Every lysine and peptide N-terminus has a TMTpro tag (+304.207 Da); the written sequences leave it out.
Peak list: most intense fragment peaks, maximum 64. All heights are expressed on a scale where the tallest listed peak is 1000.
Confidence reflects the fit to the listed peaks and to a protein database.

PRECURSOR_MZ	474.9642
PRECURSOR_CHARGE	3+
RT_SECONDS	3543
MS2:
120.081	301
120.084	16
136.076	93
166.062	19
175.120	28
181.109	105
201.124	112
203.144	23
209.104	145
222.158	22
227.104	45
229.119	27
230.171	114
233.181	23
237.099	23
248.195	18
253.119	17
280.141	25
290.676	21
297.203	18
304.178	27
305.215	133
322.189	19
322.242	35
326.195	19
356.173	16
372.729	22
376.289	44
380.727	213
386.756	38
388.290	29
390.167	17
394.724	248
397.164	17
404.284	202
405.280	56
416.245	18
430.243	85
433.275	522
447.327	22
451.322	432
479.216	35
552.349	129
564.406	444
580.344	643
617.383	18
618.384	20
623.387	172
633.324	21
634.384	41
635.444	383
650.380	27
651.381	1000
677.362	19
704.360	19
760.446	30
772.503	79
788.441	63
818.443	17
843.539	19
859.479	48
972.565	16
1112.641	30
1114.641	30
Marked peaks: y1 +K = 451.322, y2 +L = 564.406, y3 +A = 635.444, y4 +H = 772.503, y4^2+ = 386.756, y5 +A = 843.539, b1 +Q = 433.275, b2 +F = 580.344, b3 +A = 651.381, b4 +H = 788.441, b4^2+ = 394.724, b5 +A = 859.479, b5^2+ = 430.243, b6 +L = 972.565, a1 = 405.280, a2 = 552.349, a3 = 623.387, a4 = 760.446, internal-AH-CO = 181.109, internal-AH = 209.104, internal-AHA = 280.141, internal-HAL = 322.189, internal-FAH = 356.173, imm(F) = 120.081, intact tag = 305.215
Match: QFAHALK
ID confidence: high, 99%
PTMs: only the fixed ones | Chemical formula: C54[13C]14H109N13[15N]4O15 | Mass error: +4.7 ppm | Explained intensity: 77% | Cleavages seen: 6 of 6 | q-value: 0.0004 | Measured neutral mass: 1421.871 Da | Residues the ladder does not order: none

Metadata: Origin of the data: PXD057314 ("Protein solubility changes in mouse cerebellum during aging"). Organism of origin: Mus musculus. Sample conditions: run type: fraction series; material: cerebellum; fraction: 20. The protein sample was treated with trypsin for digestion. The fragmentation method was HCD, and the measurements were made on Orbitrap Exploris 480.